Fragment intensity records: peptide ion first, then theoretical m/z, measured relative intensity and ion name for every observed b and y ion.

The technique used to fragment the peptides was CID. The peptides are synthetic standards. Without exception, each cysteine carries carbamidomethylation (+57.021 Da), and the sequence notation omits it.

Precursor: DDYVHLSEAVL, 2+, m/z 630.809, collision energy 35
<pre>
- 231.061 ... 3 <b2>
- 231.170 ... 3 <y2>
- 302.207 ... 1 <y3>
- 372.172 ... 1 <b6(2+)>
- 394.124 ... 1 <b3>
- 431.250 ... 1 <y4>
- 434.250 ... 1 <y8(2+)>
- 480.209 ... 1 <b8(2+)>
- 493.193 ... 1 <b4>
- 515.727 ... 36 <b9(2+)>
- 515.782 ... 36 <y9(2+)>
- 518.282 ... 1 <y5>
- 565.262 ... 100 <b10(2+)>
- 573.295 ... 1 <y10(2+)>
- 631.366 ... 1 <y6>
- 743.336 ... 1 <b6>
- 768.425 ... 1 <y7>
- 830.368 ... 2 <b7>
- 867.493 ... 1 <y8>
- 959.411 ... 3 <b8>
- 1030.448 ... 33 <b9>
- 1030.557 ... 33 <y9>
- 1129.516 ... 9 <b10>
</pre>

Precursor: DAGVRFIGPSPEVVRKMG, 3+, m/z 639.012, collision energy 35
<pre>
- 187.071 ... 5 <b2>
- 207.080 ... 1 <y2>
- 244.093 ... 3 <b3>
- 246.142 ... 1 <y4(2+)>
- 250.135 ... 1 <b5(2+)>
- 335.175 ... 6 <y3>
- 343.161 ... 3 <b4>
- 345.210 ... 12 <y6(2+)>
- 380.211 ... 1 <b7(2+)>
- 408.722 ... 2 <b8(2+)>
- 409.731 ... 6 <y7(2+)>
- 457.248 ... 4 <b9(2+)>
- 458.258 ... 100 <y8(2+)>
- 491.276 ... 11 <y4>
- 499.262 ... 7 <b5>
- 500.764 ... 5 <b10(2+)>
- 549.291 ... 5 <b11(2+)>
- 550.300 ... 33 <y10(2+)>
- 578.811 ... 27 <y11(2+)>
- 590.344 ... 25 <y5>
- 646.331 ... 8 <b6>
- 663.346 ... 5 <b13(2+)>
- 689.413 ... 27 <y6>
- 759.415 ... 29 <b7>
- 786.938 ... 7 <y14(2+)>
- 790.931 ... 3 <b15(2+)>
- 816.436 ... 29 <b8>
- 818.455 ... 32 <y7>
- 836.472 ... 7 <y15(2+)>
- 854.978 ... 40 <b16(2+)>
- 864.983 ... 37 <y16(2+)>
- 900.501 ... 2 <y17(2+)>
- 913.489 ... 2 <b9>
- 915.508 ... 37 <y8>
- 920.499 ... 4 <b17(2+)>
- 1000.521 ... 36 <b10>
- 1002.540 ... 23 <y9>
- 1097.574 ... 2 <b11>
- 1099.593 ... 1 <y10>
- 1156.614 ... 1 <y11>
- 1226.616 ... 2 <b12>
- 1325.685 ... 1 <b13>
- 1416.767 ... 1 <y13>
- 1424.753 ... 1 <b14>
</pre>

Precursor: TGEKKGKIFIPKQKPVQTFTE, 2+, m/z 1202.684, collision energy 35
<pre>
- 396.177 ... 1 <y3>
- 416.214 ... 2 <b4>
- 497.224 ... 1 <y4>
- 544.309 ... 6 <b5>
- 600.361 ... 1 <b11(2+)>
- 601.330 ... 2 <b6>
- 603.330 ... 1 <y10(2+)>
- 625.283 ... 1 <y5>
- 664.408 ... 1 <b12(2+)>
- 708.398 ... 1 <y12(2+)>
- 724.351 ... 1 <y6>
- 729.425 ... 6 <b7>
- 781.932 ... 1 <y13(2+)>
- 792.485 ... 1 <b14(2+)>
- 821.404 ... 10 <y7>
- 838.475 ... 1 <y14(2+)>
- 841.012 ... 1 <b15(2+)>
- 842.509 ... 12 <b8>
- 890.546 ... 2 <b16(2+)>
- 902.522 ... 1 <y15(2+)>
- 949.499 ... 9 <y8>
- 954.575 ... 10 <b17(2+)>
- 989.578 ... 15 <b9>
- 995.080 ... 6 <y17(2+)>
- 1005.099 ... 8 <b18(2+)>
- 1059.128 ... 15 <y18(2+)>
- 1077.557 ... 2 <y9>
- 1078.633 ... 21 <b19(2+)>
- 1102.662 ... 92 <b10>
- 1123.649 ... 2 <y19(2+)>
- 1129.157 ... 20 <b20(2+)>
- 1152.160 ... 1 <y20(2+)>
- 1205.652 ... 1 <y10>
- 1302.705 ... 100 <y11>
- 1327.810 ... 4 <b12>
- 1415.789 ... 14 <y12>
- 1455.868 ... 6 <b13>
- 1562.858 ... 20 <y13>
- 1583.963 ... 26 <b14>
- 1675.942 ... 11 <y14>
- 1681.016 ... 1 <b15>
- 1780.084 ... 4 <b16>
- 1804.037 ... 2 <y15>
- 1861.058 ... 11 <y16>
- 1908.143 ... 1 <b17>
- 1989.153 ... 2 <y17>
</pre>

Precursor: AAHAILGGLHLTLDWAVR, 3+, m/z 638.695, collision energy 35
<pre>
- 266.156 ... 1 <y4(2+)>
- 274.187 ... 2 <y2>
- 280.140 ... 16 <b3>
- 289.176 ... 1 <b6(2+)>
- 345.224 ... 3 <y3>
- 346.198 ... 2 <b8(2+)>
- 351.178 ... 18 <b4>
- 380.211 ... 1 <y6(2+)>
- 464.262 ... 18 <b5>
- 471.269 ... 33 <b10(2+)>
- 487.277 ... 3 <y8(2+)>
- 527.811 ... 56 <b11(2+)>
- 531.304 ... 35 <y4>
- 555.806 ... 21 <y9(2+)>
- 577.346 ... 23 <b6>
- 578.335 ... 20 <b12(2+)>
- 612.348 ... 10 <y10(2+)>
- 640.859 ... 1 <y11(2+)>
- 646.331 ... 13 <y5>
- 669.370 ... 44 <y12(2+)>
- 691.389 ... 6 <b8>
- 692.391 ... 28 <b14(2+)>
- 725.912 ... 49 <y13(2+)>
- 759.415 ... 17 <y6>
- 782.454 ... 68 <y14(2+)>
- 785.430 ... 5 <b15(2+)>
- 804.473 ... 17 <b9>
- 817.972 ... 100 <y15(2+)>
- 820.949 ... 12 <b16(2+)>
- 860.462 ... 52 <y7>
- 870.483 ... 9 <b17(2+)>
- 886.502 ... 13 <y16(2+)>
- 922.021 ... 2 <y17(2+)>
- 941.532 ... 2 <b10>
- 973.547 ... 29 <y8>
- 1054.616 ... 1 <b11>
- 1110.605 ... 5 <y9>
- 1337.732 ... 1 <y12>
- 1450.817 ... 1 <y13>
</pre>

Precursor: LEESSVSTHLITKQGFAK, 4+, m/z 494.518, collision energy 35
<pre>
- 147.113 ... 1 <y1>
- 183.113 ... 1 <y3(2+)>
- 218.150 ... 1 <y2>
- 243.134 ... 28 <b2>
- 260.485 ... 1 <y7(3+)>
- 275.653 ... 1 <y5(2+)>
- 298.180 ... 1 <y8(3+)>
- 335.875 ... 5 <y9(3+)>
- 339.700 ... 2 <y6(2+)>
- 365.218 ... 1 <y3>
- 372.177 ... 5 <b3>
- 381.561 ... 3 <y10(3+)>
- 390.224 ... 3 <y7(2+)>
- 415.243 ... 3 <y11(3+)>
- 422.240 ... 4 <y4>
- 444.254 ... 11 <y12(3+)>
- 446.766 ... 7 <y8(2+)>
- 459.209 ... 4 <b4>
- 477.277 ... 19 <y13(3+)>
- 485.727 ... 38 <b9(2+)>
- 503.308 ... 2 <y9(2+)>
- 506.288 ... 6 <y14(3+)>
- 518.611 ... 2 <b14(3+)>
- 535.298 ... 38 <y15(3+)>
- 542.269 ... 11 <b10(2+)>
- 546.241 ... 1 <b5>
- 550.298 ... 4 <y5>
- 571.838 ... 6 <y10(2+)>
- 578.312 ... 100 <y16(3+)>
- 586.640 ... 1 <b16(3+)>
- 598.812 ... 4 <b11(2+)>
- 610.320 ... 5 <b17(3+)>
- 621.327 ... 21 <y17(3+)>
- 622.362 ... 10 <y11(2+)>
- 645.309 ... 1 <b6>
- 649.335 ... 4 <b12(2+)>
- 665.878 ... 35 <y12(2+)>
- 678.393 ... 1 <y6>
- 713.383 ... 6 <b13(2+)>
- 715.412 ... 8 <y13(2+)>
- 732.341 ... 1 <b7>
- 758.928 ... 13 <y14(2+)>
- 777.412 ... 1 <b14(2+)>
- 779.441 ... 1 <y7>
- 802.444 ... 6 <y15(2+)>
- 833.389 ... 1 <b8>
- 866.965 ... 1 <y16(2+)>
- 879.457 ... 1 <b16(2+)>
- 892.525 ... 1 <y8>
- 931.486 ... 1 <y17(2+)>
- 970.448 ... 1 <b9>
- 1005.609 ... 1 <y9>
- 1083.532 ... 1 <b10>
- 1196.616 ... 1 <b11>
- 1297.663 ... 1 <b12>
</pre>